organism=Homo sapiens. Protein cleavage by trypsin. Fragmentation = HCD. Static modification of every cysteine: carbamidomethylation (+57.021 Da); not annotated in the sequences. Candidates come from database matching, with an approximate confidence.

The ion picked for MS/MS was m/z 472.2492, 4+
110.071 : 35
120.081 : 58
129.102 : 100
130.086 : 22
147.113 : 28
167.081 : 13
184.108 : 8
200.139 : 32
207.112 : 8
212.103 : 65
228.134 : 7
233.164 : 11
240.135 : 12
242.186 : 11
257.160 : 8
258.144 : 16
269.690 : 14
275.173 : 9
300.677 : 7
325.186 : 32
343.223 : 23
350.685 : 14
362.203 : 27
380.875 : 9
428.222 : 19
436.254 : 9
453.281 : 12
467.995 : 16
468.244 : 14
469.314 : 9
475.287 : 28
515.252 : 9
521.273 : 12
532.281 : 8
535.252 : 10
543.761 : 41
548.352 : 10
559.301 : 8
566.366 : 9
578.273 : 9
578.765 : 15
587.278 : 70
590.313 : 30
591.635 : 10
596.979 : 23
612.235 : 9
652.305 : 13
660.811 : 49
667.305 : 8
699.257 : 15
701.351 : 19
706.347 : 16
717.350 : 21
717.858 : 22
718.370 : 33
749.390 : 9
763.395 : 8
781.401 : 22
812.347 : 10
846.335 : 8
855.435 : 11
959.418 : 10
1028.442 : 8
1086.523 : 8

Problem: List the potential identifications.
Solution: PNIKIFSGSSHQDLSQK
Assignment confidence: near certain, 99%

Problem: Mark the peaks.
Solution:
ion	m/z
imm H	110.071
imm F	120.081
y1-18	129.102
y1-17	130.086
y1	147.113
a2	184.108
int(NI-28)	200.139
b2	212.103
int(NI)	228.134
int(IK)	242.186
y2-18	257.160
y2-17	258.144
y2	275.173
b3	325.186
y6-18^2	350.685
y3	362.203
y7^2	428.222
b4-17	436.254
b4	453.281
parent-17^4	467.995
parent-17^4+i	468.244
int(NIKI)	469.314
y4	475.287
y9^2	515.252
y14^3	521.273
y10-17^2	535.252
y10^2	543.761
b5-18	548.352
b5	566.366
y11-18^2	578.273
y11-17^2	578.765
y11^2	587.278
y5	590.313
y16^3	596.979
y12-17^2	652.305
y12^2	660.811
y6-17	701.351
b13^2	706.347
y13^2	717.350
y13^2+i	717.858
y6	718.370
y14^2	781.401
y7	855.435
y10	1086.523